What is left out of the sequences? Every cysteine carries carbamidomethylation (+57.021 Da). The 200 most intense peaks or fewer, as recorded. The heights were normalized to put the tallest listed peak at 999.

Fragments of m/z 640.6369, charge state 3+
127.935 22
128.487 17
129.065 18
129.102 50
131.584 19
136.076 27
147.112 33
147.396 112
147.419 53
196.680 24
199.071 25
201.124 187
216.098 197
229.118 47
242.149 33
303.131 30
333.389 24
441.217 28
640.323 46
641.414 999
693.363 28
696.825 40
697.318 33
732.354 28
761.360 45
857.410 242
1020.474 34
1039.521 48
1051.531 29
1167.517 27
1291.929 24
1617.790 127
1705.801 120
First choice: SQSPKPQM[+15.9949]YPEEHFAK
Est. probability: 90%
Runners-up: nothing close
PTMs: oxidation on M8
Monoisotopic mass: 1918.8883 Da
Share of listed intensity explained: 36%
Bonds covered: 7 of 15
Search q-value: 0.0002
Observed mass: 1918.889 Da
Ions assigned: 129.10 (y_1-H2O), 136.08 (immonium Y), 147.11 (y_1), 199.07 (b_2-NH3), 201.12 (y_2-NH3), 216.10 (b_2), 303.13 (b_3), 696.83 (y_11^2), 857.41 (y_7), 1020.47 (y_8), 1167.52 (y_9), 1617.79 (y_13)

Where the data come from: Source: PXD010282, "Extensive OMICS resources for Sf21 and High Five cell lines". Species in the dataset: Spodoptera frugiperda and Trichoplusia ni. The protease here was trypsin. Multiply charged fragments may be listed at their singly charged m/z, since the data were charge-deconvoluted.